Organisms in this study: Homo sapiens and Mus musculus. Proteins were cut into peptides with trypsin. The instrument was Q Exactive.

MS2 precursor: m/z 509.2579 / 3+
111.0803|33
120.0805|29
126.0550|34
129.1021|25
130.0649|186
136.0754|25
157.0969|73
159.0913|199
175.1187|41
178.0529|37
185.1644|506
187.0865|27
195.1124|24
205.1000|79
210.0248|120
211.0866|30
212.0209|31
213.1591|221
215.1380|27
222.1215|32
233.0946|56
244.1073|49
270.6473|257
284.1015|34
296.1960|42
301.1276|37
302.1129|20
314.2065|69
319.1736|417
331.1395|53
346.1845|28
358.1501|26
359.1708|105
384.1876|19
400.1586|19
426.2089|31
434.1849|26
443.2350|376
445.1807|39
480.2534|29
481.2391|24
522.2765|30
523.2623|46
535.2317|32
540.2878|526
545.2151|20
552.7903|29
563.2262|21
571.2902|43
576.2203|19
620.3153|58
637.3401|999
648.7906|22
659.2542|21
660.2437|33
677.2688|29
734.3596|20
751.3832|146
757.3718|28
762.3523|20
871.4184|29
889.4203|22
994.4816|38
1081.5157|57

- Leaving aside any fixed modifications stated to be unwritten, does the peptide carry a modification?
  No, nothing to report.

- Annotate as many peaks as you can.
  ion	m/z
y6	637.3401
y5	540.2878
a2	185.1644
y6++	319.1736
y4	443.2350
y5++	270.6473
b2	213.1591
Imm-W	159.0913
y7	751.3832
internal-TM-CO	205.1000
b3	314.2065
y6-NH3	620.3153
y10	1081.5157
internal-TM	233.0946
internal-SGW	331.1395
internal-GW	244.1073
y5-NH3	523.2623
b6-H2O	571.2902
b3-H2O	296.1960
y1	175.1187
internal-SGWN	445.1807
y9	994.4816
internal-WN	301.1276
y4++	222.1215
y4-NH3	426.2089
b8-H2O	871.4184
y3	346.1845
b7-H2O	757.3718
internal-LT	215.1380
internal-GWN	358.1501
internal-PP	195.1124
b8	889.4203
y12-NH3++	648.7906
y7-NH3	734.3596

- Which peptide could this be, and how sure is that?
  1) VLTMSGWNPPPGNR | 99%

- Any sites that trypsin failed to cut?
  Zero.

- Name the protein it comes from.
  Clustered mitochondria protein homolog (CLUH, O75153, Homo sapiens), residues 217 to 230 (shared; other genes: 1).

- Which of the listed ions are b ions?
  b2, b3 and b8.